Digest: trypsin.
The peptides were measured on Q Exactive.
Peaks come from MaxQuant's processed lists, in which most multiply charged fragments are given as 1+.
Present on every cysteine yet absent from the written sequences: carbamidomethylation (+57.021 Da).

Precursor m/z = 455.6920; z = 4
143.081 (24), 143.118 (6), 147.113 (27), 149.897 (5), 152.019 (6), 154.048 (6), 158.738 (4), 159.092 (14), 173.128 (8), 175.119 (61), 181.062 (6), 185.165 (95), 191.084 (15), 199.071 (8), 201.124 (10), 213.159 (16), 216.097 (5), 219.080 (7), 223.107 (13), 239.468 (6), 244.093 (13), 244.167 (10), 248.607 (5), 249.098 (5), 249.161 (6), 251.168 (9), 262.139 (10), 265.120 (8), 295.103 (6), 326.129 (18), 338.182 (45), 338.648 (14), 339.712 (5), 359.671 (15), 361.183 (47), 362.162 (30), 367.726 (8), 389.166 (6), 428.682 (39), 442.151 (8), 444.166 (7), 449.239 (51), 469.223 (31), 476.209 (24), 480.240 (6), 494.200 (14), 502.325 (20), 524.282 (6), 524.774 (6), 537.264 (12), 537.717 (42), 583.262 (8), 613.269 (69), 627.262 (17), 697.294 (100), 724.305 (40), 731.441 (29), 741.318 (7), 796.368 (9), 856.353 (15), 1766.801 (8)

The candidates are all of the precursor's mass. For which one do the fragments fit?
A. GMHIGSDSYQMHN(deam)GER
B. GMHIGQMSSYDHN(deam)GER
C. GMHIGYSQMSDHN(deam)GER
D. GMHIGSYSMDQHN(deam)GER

Result: D, GMHIGSYSMDQHN(deam)GER.

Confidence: 98%
Interpreted peaks: 613.269: y5; 175.119: y1; 361.183: y3; 537.717: y9²⁺; 724.305: y6-NH3; 428.682: y7²⁺; 362.162: y6-H2O²⁺; 476.209: y4; 326.129: b3; 856.353: y7; 494.200: y8²⁺; 583.262: b6; 741.318: y6